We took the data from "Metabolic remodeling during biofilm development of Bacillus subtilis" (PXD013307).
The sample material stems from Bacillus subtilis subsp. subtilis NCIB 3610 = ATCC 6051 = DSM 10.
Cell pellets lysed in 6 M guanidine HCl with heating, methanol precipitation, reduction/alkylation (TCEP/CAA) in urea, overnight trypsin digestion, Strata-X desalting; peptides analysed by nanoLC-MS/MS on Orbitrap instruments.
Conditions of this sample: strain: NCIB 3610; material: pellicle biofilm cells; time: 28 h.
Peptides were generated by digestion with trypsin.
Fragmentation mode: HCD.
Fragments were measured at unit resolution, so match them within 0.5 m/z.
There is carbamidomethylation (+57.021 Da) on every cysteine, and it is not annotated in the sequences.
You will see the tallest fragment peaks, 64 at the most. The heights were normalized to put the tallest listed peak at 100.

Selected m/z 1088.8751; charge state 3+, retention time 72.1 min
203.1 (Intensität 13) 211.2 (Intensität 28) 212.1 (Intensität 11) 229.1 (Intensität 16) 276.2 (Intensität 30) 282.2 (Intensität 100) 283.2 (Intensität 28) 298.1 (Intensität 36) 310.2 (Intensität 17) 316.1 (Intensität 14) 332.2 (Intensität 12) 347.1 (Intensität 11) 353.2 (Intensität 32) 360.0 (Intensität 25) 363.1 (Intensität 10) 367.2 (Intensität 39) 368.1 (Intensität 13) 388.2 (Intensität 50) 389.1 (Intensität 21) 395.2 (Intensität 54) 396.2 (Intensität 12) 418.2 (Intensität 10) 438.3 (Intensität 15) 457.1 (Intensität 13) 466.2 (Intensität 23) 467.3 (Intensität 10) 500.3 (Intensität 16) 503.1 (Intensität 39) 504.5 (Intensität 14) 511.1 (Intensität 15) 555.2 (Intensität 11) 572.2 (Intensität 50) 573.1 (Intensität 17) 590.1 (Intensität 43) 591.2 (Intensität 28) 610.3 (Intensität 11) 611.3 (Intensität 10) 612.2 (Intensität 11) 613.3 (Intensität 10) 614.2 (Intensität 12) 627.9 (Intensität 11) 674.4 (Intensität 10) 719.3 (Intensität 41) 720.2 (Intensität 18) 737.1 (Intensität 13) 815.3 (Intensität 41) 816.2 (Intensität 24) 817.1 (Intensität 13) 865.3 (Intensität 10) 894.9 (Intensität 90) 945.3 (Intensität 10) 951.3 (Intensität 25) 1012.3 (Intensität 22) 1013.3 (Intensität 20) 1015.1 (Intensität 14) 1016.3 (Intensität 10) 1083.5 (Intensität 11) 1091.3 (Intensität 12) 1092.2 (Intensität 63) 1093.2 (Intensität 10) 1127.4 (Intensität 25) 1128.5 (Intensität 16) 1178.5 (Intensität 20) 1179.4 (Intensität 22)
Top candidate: (-17.03)-QYIDSFQFAPLAIPVISNVYAEPYHQDR, 0.99
PTMs: cyclisation to pyroglutamate on the N-terminus
Molecular formula: C153H218N36O44
Theoretical neutral mass: 3263.5928 Da
Error: +3.3 ppm
Intensity explained: 30%
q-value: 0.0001
Organism: Bacillus subtilis
Order not shown by the fragments: Q1-I3, F6-Q7, A9-I13, P14-V19, Y20-E22, P23-Y24, Q26-R28
Ions assigned: {"894.9": "y15++", "388.2": "b3", "572.2": "b5-H2O", "590.1": "b5", "719.3": "b6-H2O", "815.3": "y6", "503.1": "b4", "816.2": "y6 M+1", "1012.3": "b8", "1178.5": "y9", "555.2": "y4", "865.3": "b7", "418.2": "y3"}